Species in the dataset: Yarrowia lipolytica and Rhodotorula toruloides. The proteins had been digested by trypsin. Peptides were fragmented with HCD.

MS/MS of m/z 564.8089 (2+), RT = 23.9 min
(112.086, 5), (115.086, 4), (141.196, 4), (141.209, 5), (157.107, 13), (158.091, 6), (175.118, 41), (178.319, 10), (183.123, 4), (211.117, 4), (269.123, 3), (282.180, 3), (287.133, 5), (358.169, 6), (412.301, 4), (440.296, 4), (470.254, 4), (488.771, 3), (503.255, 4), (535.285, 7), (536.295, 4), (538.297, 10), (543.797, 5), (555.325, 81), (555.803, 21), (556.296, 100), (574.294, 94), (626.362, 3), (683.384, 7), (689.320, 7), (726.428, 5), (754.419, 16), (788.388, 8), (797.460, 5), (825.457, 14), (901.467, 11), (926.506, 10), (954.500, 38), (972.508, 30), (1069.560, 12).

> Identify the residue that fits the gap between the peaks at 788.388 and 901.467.
They sit 113.079 apart, and that matches leucine or isoleucine (L/I) (residue mass 113.084).

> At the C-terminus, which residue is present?
The residue is arginine (R).

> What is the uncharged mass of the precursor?
Neutral mass: 1127.603 Da; formula: (m/z − 1.00728) × 2.

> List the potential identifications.
RALVDAGAAER
Certainty: high, 99%
Other possibilities: n/a

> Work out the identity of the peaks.
ion	m/z
p-NH3++	556.296
y6+	574.294
b5+	555.325
y1+	175.118
b10+	954.500
y10+	972.508
p-H2O++	555.803
b8+	754.419
b9+	825.457
y1-H2O+	157.107
y9+	901.467
a10+	926.506
b5-NH3+	538.297
y8+	788.388
y7+	689.320
b7+	683.384
y1-NH3+	158.091
y3-NH3+	358.169
a9+	797.460
y2-NH3+	287.133
immonium R-NH3	112.086
a8+	726.428
a4+	412.301
b4+	440.296
y5+	503.255
b2-NH3+	211.117
b6+	626.362

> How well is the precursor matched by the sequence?
Since the calculated m/z is 564.8096, the error works out to -1.3 ppm.

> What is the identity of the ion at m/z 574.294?
m/z: 574.294 | Ion: y6+ | Description: the last 6 residues (AGAAER), charge 1+

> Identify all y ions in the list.
y1, y5, y6, y7, y8, y9 and y10.

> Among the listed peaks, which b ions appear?
b4, b5, b6, b7, b8, b9 and b10.